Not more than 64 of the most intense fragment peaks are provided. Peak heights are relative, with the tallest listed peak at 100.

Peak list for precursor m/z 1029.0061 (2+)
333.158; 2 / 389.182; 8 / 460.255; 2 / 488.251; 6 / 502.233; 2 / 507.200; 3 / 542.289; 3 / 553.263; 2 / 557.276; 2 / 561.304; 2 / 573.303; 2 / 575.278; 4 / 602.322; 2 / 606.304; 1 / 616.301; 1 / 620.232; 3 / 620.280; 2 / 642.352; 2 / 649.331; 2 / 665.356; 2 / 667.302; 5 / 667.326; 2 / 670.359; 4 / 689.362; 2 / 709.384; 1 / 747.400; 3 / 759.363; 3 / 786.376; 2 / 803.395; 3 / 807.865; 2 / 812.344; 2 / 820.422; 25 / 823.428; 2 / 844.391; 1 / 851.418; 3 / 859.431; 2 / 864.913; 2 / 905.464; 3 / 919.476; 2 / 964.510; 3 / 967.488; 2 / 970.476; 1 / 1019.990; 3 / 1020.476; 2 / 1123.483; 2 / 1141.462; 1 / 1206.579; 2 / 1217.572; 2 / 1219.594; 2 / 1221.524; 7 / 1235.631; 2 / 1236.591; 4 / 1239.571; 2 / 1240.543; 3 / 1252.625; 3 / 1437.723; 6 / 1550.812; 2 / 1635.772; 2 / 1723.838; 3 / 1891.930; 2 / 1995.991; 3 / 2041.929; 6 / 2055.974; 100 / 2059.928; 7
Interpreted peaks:
553.263: y4
667.302: y5
851.418: y7
964.510: y8
1235.631: y11
1437.723: y13
1550.812: y14
333.158: b3
507.200: b4
620.280: b5
1206.579: b11
1019.990: prec-H2O++
1020.476: prec-NH3++
Best hit: NFAC(+71.04)LTTGDVIAINYNEK
How sure: fairly confident
Mods: propionamide on C4; Molecular formula: C90H141N23O30S; Calculated monoisotopic mass: 2055.9935 Da; Bonds covered: 8 of 17; Protein: Ubiquitin recognition factor in ER-associated degradation protein 1 (UFD1, Q92890); Precursor neutral mass: 2055.998 Da; Residues the ladder does not order: N1-A3, G8-V10, A12-I13, Y15-K18

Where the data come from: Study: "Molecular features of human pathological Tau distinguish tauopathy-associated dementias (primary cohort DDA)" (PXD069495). The sample under study is from Homo sapiens. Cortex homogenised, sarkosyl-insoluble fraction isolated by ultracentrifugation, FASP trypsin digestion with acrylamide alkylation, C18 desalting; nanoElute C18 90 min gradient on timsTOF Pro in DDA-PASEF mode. Recorded for this sample: material: cerebral cortex; clinical group: chronic traumatic encephalopathy; extract: sarkosyl-insoluble fraction. Proteolytic enzyme: trypsin. These spectra were measured on timsTOF Pro.